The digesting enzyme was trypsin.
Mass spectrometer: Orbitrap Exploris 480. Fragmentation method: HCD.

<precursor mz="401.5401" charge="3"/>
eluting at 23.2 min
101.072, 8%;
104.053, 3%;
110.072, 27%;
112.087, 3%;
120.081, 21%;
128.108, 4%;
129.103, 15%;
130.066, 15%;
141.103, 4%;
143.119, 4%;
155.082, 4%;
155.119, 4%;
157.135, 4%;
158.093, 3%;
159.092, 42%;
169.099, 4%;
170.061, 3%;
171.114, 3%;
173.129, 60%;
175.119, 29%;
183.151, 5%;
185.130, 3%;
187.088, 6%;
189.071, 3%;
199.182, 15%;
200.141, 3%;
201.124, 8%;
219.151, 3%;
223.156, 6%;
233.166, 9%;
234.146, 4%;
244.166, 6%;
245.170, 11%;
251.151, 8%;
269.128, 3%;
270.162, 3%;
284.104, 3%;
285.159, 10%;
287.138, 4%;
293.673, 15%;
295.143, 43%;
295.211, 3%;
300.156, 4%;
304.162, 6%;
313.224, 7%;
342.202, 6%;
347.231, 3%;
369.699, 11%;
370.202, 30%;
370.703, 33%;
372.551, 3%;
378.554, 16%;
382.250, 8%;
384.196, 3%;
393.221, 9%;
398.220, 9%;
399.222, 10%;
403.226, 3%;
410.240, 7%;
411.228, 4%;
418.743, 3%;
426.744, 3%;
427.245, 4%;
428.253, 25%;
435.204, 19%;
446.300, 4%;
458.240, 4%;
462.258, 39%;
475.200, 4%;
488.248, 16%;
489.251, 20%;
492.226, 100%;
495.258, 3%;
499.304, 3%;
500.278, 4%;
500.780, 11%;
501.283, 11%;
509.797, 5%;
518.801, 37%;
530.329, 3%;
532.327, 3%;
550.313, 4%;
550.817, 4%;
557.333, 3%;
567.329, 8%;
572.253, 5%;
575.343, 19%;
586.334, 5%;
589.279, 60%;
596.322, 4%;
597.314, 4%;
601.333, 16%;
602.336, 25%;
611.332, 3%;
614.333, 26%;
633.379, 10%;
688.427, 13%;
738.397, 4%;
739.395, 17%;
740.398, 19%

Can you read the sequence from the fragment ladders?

The precursor sits at m/z 401.5401 with charge 3+, so the neutral mass is 1201.598 Da.

y series from the C-terminal end, starting value H2O + H+ (19.018):
y1 175.119: +156.101 = R
y2 304.162: +129.043 = E
y3 435.204: +131.042 = M
y4 492.226: +57.022 = G
y5 589.279: +97.053 = P
Whole peptide (MH+) minus the last y ion: 613.33 = residues not identified by this step

b ladder from the N-terminus, baseline proton = 1.007:
b2 200.141: +199.134 = possibly A + K (order not shown)
b3 313.224: +113.083 = L/I
b4 428.253: +115.029 = D
b5 614.333: +186.080 = W

These steps get as far as <gap 199.134>LDWPGMER, leaving the gaps open. L stands for leucine or isoleucine, which have the same mass.

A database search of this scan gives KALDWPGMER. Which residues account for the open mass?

199.134 Da is KA, whose residues add up to 199.132.
The whole peptide comes to 1201.591 Da, against 1201.598 measured.

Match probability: 0.99
Interpreted peaks: immonium M (104.053) | immonium R-NH3 (112.087) | y1-NH3 (158.093) | immonium W (159.092) | y1 (175.119) | b2 (200.141) | y2-NH3 (287.138) | y5(2+) (295.143) | b3-H2O (295.211) | internal ALD (300.156) | y2 (304.162) | b3 (313.224) | b4-H2O (410.240) | b4-NH3 (411.228) | b4 (428.253) | y3 (435.204) | y4-NH3 (475.200) | y4 (492.226) | y5-NH3 (572.253) | a5 (586.334) | y5 (589.279) | b5-H2O (596.322) | b5 (614.333)
Apparently also in the isolation window: LLEVLSK, charge 2, m/z 401.26; its peaks: y2 (234.146) | y3 (347.231) | y4 (446.300) | y5 (575.343) | y6 (688.427)